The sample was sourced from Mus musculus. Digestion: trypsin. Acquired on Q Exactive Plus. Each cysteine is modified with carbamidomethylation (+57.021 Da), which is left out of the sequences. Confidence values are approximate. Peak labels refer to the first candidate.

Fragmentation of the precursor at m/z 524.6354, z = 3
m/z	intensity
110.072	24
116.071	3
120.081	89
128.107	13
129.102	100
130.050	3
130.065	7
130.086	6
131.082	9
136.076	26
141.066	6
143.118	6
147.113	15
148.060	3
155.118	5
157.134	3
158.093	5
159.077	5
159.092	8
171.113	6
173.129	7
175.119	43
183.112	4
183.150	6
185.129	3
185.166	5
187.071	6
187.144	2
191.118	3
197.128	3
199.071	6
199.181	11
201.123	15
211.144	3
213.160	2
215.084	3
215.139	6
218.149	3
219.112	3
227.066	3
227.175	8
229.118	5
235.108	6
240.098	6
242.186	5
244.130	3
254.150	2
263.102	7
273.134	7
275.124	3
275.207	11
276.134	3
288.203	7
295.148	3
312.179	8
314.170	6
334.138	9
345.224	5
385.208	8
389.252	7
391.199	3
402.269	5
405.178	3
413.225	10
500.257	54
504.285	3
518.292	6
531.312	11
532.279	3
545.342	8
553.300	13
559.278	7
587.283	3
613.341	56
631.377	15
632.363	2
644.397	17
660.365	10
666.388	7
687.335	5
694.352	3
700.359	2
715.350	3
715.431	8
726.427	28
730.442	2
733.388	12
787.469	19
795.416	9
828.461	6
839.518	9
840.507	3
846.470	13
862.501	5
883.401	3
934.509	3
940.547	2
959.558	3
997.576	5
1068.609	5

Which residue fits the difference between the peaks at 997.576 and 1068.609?
Spacing 71.033 -> alanine (A), residue mass 71.037.

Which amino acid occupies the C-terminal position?
Arginine, R.

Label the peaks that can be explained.
175.119 y1 +R; 312.179 y2 +H; 413.225 y3 +T; 500.257 y4 +S; 613.341 y5 +L; 726.427 y6 +L; 839.518 y7 +L; 940.547 y8 +T; 997.576 y9 +G; 1068.609 y10 +A; 242.186 b2 +IK; 389.252 b3 +F; 504.285 b4 +D; 733.388 b7 +AGT; 846.470 b8 +L; 959.558 b9 +L; 158.093 y1-NH3; 295.148 y2-NH3; 244.130 b4-NH3 2+; 828.461 b8-H2O; 334.138 int(FDA); 391.199 int(KFD); 110.072 H immonium; 120.081 F immonium

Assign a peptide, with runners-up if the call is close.
IKFDAGTLLLSTHR [98%]

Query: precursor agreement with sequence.
The computed m/z is 524.6350; the error is therefore +0.8 ppm.

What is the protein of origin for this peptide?
Vacuolar protein-sorting-associated protein 36 (Vps36, Q91XD6), residues 33 to 46.